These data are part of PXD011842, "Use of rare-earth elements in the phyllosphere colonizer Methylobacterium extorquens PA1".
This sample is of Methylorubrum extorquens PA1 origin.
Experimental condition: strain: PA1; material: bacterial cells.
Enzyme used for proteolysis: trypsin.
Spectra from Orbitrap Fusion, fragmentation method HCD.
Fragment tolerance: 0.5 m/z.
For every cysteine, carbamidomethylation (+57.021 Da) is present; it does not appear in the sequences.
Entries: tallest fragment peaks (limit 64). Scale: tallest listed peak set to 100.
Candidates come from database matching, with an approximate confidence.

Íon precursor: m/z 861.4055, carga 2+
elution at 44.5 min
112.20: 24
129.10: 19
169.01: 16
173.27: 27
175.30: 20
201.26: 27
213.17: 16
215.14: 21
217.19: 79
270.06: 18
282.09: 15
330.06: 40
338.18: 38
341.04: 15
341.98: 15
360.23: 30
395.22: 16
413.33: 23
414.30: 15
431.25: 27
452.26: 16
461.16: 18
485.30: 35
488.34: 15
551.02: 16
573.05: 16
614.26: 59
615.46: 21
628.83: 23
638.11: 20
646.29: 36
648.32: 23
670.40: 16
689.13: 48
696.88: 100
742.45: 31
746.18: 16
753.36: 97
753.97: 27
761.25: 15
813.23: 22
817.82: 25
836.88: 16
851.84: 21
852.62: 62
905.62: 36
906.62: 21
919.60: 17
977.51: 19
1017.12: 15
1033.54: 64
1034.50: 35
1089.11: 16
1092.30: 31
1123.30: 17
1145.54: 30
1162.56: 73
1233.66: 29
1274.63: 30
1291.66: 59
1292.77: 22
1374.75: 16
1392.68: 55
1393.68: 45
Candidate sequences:
1) SEITEEQYKEFYR, secure, 99%
Modified residues: none; Theoretical neutral mass: 1720.7944 Da; Mass error: +1.2 ppm; Cleavages seen: 12 of 12; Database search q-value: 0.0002; Protein: Chaperone protein HtpG (htpG, A9W1H7); Residues: 235-247; Protein's organism: Methylorubrum extorquens
Fragment ions:
696.88	y10++
753.36	y11++
217.19	b2
1162.56	y8
1033.54	y7
852.62	parent-H2O++
1291.66	y9
614.26	y4
1392.68	y10
1393.68	y10 isotope
330.06	b3
338.18	y2
905.62	y6
646.29	y9++
1034.50	y7 isotope
485.30	y3
742.45	y5
1274.63	y9-NH3
1145.54	y8-NH3
431.25	b4
817.82	y12++
413.33	b4-H2O
1292.77	y9 isotope
906.62	y6 isotope
615.46	y4 isotope
175.30	y1
1374.75	y10-H2O